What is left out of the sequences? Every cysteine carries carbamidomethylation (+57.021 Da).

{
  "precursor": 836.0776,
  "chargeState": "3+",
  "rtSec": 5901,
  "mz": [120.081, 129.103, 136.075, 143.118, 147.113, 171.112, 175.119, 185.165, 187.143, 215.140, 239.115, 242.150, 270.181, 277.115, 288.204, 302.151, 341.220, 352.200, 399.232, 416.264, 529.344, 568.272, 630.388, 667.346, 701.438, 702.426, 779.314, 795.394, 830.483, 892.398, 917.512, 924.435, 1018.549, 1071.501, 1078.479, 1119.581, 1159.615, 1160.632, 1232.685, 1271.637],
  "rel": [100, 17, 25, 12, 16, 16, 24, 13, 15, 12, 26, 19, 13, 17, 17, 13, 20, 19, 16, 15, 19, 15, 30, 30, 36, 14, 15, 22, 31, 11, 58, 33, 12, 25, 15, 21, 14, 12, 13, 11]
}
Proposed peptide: THLSEVQEFFENQSEATLQLR
Assignment confidence: very high
Modified residues: none | Bond coverage: 16 of 20 | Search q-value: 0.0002 | Taxon: Rattus norvegicus | Observed mass: 2505.211 Da
Peak assignments: Imm-F (120.081); y8 (917.512); y6 (701.438); b8 (924.435); y7 (830.483); b6 (667.346); y5 (630.388); b2 (239.115); b9 (1071.501); y1 (175.119); b7 (795.394); int LQ (242.150); b3 (352.200); y4 (529.344); y2 (288.204); y3-NH3 (399.232); b5 (568.272); y3 (416.264); int TL-CO (187.143); y10 (1159.615); int TL (215.140); y11-NH3 (1271.637)

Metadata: Organism(s): Rattus norvegicus. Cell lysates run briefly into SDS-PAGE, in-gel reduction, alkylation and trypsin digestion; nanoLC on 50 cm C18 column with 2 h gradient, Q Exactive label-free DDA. Conditions of this sample: material: neonatal cardiomyocyte and sympathetic neuron co-culture cells; treatment: co-culture with sympathetic stellate neurons. Proteins were subjected to digestion with trypsin. The mass spectrometer used for acquisition was Q Exactive.